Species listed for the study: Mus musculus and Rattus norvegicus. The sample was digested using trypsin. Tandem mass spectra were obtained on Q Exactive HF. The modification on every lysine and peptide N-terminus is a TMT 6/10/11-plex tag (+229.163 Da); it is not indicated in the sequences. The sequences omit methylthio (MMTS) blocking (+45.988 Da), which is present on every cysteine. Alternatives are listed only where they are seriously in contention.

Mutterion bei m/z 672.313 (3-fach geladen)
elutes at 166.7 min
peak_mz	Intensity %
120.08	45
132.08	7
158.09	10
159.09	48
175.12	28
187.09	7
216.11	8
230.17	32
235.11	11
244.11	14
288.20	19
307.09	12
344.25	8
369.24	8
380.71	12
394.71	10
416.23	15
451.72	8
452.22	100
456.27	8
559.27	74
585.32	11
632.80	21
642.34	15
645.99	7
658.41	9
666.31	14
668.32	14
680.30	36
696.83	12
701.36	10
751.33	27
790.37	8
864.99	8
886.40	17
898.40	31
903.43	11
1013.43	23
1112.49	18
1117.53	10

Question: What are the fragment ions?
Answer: 120.08 [imm(F)] | 158.09 [y(1)-NH3] | 159.09 [imm(W)] | 175.12 [y(1)] | 216.11 [internal GW-CO] | 230.17 [whole tag] | 244.11 [internal GW] | 307.09 [y(2)-NH3] | 394.71 [b(5)(2+)] | 452.22 [b(6)(2+)] | 456.27 [b(2)-NH3] | 559.27 [b(8)(2+)] | 585.32 [b(3)-NH3] | 632.80 [b(9)(2+)] | 642.34 [b(4)-NH3] | 666.31 [p-H2O(3+)] | 668.32 [b(10)(2+)] | 680.30 [y(5)] | 696.83 [b(11)(2+)] | 751.33 [y(6)] | 886.40 [b(6)-NH3] | 898.40 [y(7)] | 903.43 [b(6)] | 1013.43 [y(8)] | 1112.49 [y(9)] | 1117.53 [b(8)]

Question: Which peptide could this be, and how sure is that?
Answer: {"RSEGEDVDFAGWLCR": 0.99}

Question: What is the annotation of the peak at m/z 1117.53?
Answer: m/z 1117.53 corresponds to b(8), i.e. the first 8 residues (RSEGEDVD), charge 1+.

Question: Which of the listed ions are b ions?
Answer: b5, b6, b8, b9, b10 and b11.